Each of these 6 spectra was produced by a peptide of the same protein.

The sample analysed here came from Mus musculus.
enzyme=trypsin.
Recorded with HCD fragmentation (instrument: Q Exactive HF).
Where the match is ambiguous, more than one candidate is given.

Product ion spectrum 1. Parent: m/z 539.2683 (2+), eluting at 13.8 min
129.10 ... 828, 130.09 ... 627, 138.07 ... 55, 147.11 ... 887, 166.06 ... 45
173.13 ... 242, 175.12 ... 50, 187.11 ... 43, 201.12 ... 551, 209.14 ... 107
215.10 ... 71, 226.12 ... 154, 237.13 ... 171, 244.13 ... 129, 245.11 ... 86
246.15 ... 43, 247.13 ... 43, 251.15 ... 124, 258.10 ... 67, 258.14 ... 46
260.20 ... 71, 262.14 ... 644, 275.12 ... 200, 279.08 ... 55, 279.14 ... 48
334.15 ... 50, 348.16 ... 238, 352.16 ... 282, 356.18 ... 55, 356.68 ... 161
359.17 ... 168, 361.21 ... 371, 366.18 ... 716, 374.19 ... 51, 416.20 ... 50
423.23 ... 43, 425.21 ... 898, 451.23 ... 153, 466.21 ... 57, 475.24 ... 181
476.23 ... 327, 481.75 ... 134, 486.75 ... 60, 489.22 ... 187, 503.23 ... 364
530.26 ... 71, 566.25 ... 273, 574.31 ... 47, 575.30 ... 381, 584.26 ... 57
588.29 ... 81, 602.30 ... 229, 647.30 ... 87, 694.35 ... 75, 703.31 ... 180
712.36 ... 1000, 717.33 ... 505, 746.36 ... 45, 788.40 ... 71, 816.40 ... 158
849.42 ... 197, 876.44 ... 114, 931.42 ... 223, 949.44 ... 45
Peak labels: {"147.11": "y1+", "262.14": "y2+", "361.21": "y3+", "476.23": "y4+", "575.30": "y5+", "712.36": "y6+", "356.68": "y6++", "849.42": "y7+", "425.21": "y7++", "481.75": "y8++", "366.18": "b3+", "503.23": "b4+", "602.30": "b5+", "717.33": "b6+", "359.17": "b6++", "816.40": "b7+", "931.42": "b8+", "466.21": "b8++", "129.10": "y1-H2O+", "130.09": "y1-NH3+", "244.13": "y2-H2O+", "245.11": "y2-NH3+", "694.35": "y6-H2O+", "416.20": "y7-H2O++", "348.16": "b3-H2O+", "201.12": "a2+", "475.24": "a4+", "574.31": "a5+", "788.40": "a7+", "530.26": "precursor-H2O++", "187.11": "internal-VD-CO", "209.14": "internal-HV-CO", "215.10": "internal-VD", "237.13": "internal-HV", "247.13": "internal-HH-CO", "251.15": "internal-LH", "275.12": "internal-HH", "352.16": "internal-HVD", "374.19": "internal-HHV", "451.23": "internal-HVDV", "489.22": "internal-HHVD"}
Best match: DLHHVDVDK (99%)

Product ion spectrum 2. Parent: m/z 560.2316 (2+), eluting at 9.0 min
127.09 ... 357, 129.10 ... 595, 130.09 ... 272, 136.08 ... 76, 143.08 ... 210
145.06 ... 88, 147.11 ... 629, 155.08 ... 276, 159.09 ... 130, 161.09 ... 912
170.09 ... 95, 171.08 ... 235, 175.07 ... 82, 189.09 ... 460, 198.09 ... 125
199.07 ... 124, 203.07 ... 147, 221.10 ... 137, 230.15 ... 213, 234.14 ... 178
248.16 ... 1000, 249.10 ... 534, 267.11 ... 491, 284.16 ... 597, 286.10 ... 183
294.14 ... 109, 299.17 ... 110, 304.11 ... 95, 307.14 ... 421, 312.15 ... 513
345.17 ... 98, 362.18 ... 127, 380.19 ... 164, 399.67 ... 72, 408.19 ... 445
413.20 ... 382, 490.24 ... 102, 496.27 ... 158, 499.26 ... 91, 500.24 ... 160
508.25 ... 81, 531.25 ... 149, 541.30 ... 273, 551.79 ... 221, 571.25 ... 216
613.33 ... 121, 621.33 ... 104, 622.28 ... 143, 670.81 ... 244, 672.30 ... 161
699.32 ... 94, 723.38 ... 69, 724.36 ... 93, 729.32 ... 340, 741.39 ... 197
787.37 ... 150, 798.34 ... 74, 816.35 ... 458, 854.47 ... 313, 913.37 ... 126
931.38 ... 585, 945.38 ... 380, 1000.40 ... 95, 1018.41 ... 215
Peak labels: {"147.11": "y1+", "307.14": "y2+", "408.19": "y3+", "571.25": "y4+", "672.30": "y5+", "729.32": "y6+", "816.35": "y7+", "931.38": "y8+", "1018.41": "y9+", "189.09": "b2+", "304.11": "b3+", "129.10": "y1-H2O+", "130.09": "y1-NH3+", "798.34": "y7-H2O+", "399.67": "y7-H2O++", "913.37": "y8-H2O+", "1000.40": "y9-H2O+", "171.08": "b2-H2O+", "286.10": "b3-H2O+", "161.09": "a2+", "136.08": "imm(Y)"}
Best match: TSDSGTYTC[Carbamidomethyl]K (99%)

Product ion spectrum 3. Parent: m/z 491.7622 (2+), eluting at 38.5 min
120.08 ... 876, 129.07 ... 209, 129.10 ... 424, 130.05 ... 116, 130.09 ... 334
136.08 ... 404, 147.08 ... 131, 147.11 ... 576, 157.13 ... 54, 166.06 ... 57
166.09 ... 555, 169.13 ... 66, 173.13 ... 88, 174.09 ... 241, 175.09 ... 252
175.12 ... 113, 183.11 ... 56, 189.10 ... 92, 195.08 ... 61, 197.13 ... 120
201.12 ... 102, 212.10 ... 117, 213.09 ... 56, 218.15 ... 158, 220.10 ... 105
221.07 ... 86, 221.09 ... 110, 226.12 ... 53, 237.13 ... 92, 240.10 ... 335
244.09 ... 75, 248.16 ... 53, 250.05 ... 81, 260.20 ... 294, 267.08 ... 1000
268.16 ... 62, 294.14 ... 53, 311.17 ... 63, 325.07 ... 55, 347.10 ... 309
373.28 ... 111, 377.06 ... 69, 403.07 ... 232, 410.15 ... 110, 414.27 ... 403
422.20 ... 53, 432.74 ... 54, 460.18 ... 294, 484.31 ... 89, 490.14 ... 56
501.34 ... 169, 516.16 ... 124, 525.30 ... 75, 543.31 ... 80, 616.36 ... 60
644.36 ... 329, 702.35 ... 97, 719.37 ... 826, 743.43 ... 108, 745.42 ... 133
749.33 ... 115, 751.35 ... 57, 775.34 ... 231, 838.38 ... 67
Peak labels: {"147.11": "y1+", "218.15": "y2+", "414.27": "y4+", "543.31": "y5+", "644.36": "y6+", "743.43": "y7+", "240.10": "b2+", "129.10": "y1-H2O+", "130.09": "y1-NH3+", "201.12": "y2-NH3+", "525.30": "y5-H2O+", "422.20": "b4-H2O+", "212.10": "a2+", "311.17": "a3+", "268.16": "internal-PVA"}
Best match: [Gln->pyro-Glu]-QQVTEPVAK (99%)

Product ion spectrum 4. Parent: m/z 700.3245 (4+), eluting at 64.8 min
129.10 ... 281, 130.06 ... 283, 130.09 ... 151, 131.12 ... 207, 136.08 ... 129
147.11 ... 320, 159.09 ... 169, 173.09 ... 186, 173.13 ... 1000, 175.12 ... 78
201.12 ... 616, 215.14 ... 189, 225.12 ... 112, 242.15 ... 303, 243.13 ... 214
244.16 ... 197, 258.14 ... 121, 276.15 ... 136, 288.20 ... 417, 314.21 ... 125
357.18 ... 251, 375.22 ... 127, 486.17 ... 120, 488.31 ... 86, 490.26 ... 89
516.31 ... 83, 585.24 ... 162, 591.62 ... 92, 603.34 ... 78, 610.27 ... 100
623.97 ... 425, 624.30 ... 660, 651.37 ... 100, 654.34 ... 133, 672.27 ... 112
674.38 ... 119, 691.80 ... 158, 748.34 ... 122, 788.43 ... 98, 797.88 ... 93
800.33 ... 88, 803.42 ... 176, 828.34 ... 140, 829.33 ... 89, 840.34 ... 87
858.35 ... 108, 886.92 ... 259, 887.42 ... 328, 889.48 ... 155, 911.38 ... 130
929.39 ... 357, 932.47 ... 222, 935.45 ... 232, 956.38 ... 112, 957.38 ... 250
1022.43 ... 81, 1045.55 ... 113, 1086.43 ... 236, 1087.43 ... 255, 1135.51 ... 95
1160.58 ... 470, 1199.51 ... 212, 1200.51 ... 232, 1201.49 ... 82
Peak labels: {"147.11": "y1+", "276.15": "y2+", "375.22": "y3+", "488.31": "y4+", "651.37": "y5+", "788.43": "y6+", "889.48": "y7+", "886.92": "y16++", "591.62": "y16+++", "935.45": "y17++", "623.97": "y17+++", "486.17": "b4+", "585.24": "b5+", "672.27": "b6+", "858.35": "b7+", "929.39": "b8+", "129.10": "y1-H2O+", "130.09": "y1-NH3+", "258.14": "y2-H2O+", "840.34": "b7-H2O+", "911.38": "b8-H2O+", "136.08": "imm(Y)", "159.09": "imm(W)", "624.30": "y17+++ 13C", "887.42": "y16++ 13C"}
Best match: TSC[Carbamidomethyl]HVSWAPPENDGGSQVTHYIVEK (99%)

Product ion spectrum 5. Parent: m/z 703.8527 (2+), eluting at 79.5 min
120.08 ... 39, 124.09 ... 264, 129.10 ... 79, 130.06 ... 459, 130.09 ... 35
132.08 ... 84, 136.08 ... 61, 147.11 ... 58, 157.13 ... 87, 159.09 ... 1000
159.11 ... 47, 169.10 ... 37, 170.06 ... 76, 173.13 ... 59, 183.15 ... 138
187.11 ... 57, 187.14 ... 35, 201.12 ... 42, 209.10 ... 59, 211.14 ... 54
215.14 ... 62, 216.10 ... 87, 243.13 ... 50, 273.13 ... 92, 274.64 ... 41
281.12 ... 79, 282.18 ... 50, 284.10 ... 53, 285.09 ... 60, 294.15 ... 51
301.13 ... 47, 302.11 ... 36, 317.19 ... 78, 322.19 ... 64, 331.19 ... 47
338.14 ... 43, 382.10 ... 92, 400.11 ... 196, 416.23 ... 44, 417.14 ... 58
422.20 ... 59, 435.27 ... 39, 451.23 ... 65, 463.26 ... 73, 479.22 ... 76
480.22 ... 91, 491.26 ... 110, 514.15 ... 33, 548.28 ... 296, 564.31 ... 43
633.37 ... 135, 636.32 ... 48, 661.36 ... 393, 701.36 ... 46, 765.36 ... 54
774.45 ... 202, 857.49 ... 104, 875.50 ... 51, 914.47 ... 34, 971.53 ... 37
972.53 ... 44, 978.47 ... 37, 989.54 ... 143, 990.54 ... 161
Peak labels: {"147.11": "y1+", "294.15": "y2+", "480.22": "y3+", "636.32": "y5+", "765.36": "y6+", "978.47": "y8+", "187.11": "b2+", "129.10": "y1-H2O+", "130.09": "y1-NH3+", "416.23": "y3-CH4SO+", "701.36": "y6-CH4SO+", "914.47": "y8-CH4SO+", "169.10": "b2-H2O+", "282.18": "b3-H2O+", "159.11": "a2+", "159.09": "imm(W)"}
Best match: VSLENVEGVWM[Oxidation]K (99%)

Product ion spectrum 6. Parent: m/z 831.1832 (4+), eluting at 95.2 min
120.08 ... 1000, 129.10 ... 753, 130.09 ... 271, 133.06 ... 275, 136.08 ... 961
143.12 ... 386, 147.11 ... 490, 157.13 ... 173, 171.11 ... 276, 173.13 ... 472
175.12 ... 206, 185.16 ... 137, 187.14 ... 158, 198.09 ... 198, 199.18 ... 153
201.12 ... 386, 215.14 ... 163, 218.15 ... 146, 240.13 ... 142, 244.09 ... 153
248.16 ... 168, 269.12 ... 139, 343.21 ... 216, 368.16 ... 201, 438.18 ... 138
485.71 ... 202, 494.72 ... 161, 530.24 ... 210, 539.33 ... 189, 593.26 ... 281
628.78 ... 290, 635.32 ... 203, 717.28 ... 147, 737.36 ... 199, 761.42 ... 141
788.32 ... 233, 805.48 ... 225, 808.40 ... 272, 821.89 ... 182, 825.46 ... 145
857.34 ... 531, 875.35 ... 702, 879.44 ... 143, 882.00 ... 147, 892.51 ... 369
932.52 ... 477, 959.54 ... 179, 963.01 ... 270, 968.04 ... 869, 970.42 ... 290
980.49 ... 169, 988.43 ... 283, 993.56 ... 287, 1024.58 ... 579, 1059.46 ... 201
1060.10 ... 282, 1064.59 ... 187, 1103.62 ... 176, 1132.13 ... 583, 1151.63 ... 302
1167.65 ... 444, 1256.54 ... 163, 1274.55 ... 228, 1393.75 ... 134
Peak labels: {"147.11": "y1+", "248.16": "y2+", "805.48": "y7+", "892.51": "y8+", "993.56": "y9+", "1064.59": "y10+", "1151.63": "y11+", "1393.75": "y13+", "761.42": "y14++", "825.46": "y15++", "882.00": "y16++", "932.52": "y17++", "968.04": "y18++", "1024.58": "y19++", "1060.10": "y20++", "1103.62": "y21++", "1132.13": "y22++", "1167.65": "y23++", "368.16": "b3+", "717.28": "b6+", "788.32": "b7+", "875.35": "b8+", "438.18": "b8++", "988.43": "b9+", "494.72": "b9++", "1059.46": "b10+", "530.24": "b10++", "1274.55": "b13+", "129.10": "y1-H2O+", "130.09": "y1-NH3+", "857.34": "b8-H2O+", "970.42": "b9-H2O+", "485.71": "b9-H2O++", "593.26": "b12-H2O++", "1256.54": "b13-H2O+", "628.78": "b13-H2O++", "173.13": "internal-SI-CO", "187.14": "internal-TL-CO", "201.12": "internal-SI", "215.14": "internal-TL", "136.08": "imm(Y)"}
Best match: TEHGYEASIAGSAIATLQKELSATSSTQKITK (99%)

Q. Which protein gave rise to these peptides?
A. Titin (Ttn, A2ASS6).